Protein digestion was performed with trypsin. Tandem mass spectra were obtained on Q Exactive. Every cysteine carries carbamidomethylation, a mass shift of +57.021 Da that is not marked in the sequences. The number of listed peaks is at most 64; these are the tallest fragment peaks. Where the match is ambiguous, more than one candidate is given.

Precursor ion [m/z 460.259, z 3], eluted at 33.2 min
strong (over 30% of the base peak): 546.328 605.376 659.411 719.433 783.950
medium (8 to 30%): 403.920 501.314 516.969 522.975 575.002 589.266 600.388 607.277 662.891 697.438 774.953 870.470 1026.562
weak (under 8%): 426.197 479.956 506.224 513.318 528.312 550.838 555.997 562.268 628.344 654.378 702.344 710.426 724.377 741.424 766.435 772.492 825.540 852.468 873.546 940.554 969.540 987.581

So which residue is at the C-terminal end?
Residue: lysine (K).

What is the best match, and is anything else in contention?
YDLNTIISSKPK, probability 0.99

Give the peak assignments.
y6 at 659.411; y5 at 546.328; b5 at 607.277; b5-H2O at 589.266; y7 at 772.492; y8 at 873.546; y9 at 987.581; b4 at 506.224; b6-H2O at 702.344; y10++ at 550.838; y5-H2O at 528.312

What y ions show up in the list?
y5, y6, y7, y8, y9 and y10.